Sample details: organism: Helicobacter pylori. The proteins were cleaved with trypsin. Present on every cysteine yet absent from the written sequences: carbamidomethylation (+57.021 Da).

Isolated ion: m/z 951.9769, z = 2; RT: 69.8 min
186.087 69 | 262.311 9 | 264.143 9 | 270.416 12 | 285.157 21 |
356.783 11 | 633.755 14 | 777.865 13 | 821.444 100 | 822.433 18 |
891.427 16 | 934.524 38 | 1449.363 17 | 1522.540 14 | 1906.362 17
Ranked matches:
1. GQVFSSTFDLPANNHIR (90%)
PTMs: none; Molecular formula: C84H127N25O26; Mass error: +0.4 ppm; Intensity explained: 60%; Bonds covered: 4 of 16; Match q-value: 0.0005; Source protein: Transcription termination factor Rho (rho, P56466); Residues: 244-260; Taxon: Helicobacter pylori; Neutral mass: 1901.939 Da; Order not shown by the fragments: G1-Q2, F4-D9, P11-R17
Fragment assignments: b2 = 186.09, b3 = 285.16, y7 = 821.44, y8 = 934.52